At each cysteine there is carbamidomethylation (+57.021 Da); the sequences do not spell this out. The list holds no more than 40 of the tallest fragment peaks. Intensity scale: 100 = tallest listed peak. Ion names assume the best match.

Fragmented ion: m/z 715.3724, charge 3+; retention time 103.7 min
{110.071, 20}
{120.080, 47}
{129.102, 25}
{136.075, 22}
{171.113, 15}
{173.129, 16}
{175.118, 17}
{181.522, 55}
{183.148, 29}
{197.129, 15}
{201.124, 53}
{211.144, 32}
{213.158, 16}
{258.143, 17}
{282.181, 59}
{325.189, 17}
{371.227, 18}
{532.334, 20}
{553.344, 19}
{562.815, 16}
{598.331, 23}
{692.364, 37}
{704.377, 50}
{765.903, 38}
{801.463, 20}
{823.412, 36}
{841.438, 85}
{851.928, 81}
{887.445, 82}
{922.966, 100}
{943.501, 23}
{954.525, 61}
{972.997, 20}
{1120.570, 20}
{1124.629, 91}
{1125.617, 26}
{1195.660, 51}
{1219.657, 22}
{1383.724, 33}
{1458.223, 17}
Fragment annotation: 110.07: imm(H), 120.08: imm(F), 171.11: int VA, 173.13: a2, 175.12: y1, 201.12: b2, 258.14: int SVA, 282.18: b3-H2O, 371.23: b4, 532.33: y4, 562.82: y10^2, 598.33: y11^2, 692.36: y13^2, 704.38: y6, 765.90: y14^2, 823.41: y15^2, 841.44: y7, 851.93: y16^2, 887.45: y17^2, 922.97: y18^2, 954.53: y8, 1124.63: y10, 1195.66: y11, 1383.72: y13
ID: LSVAAGDFGMAGLLHGDMILR, high
Calculated monoisotopic mass: 2143.0918 Da; Share of listed intensity explained: 74%; Source protein: Protein kinase domain-containing protein (TGME49_321650, S8F8L2); Protein positions: 616-636; Measured neutral mass: 2143.095 Da; Order not shown by the fragments: L1-S2, G9-M10, G12-L13, G16-D17, M18-L20

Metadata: Source species: Toxoplasma gondii ME49. Recorded for this sample: strain: ME49; extract: in-gel tryptic digest. The proteins were cleaved with trypsin. MS used: Orbitrap Eclipse.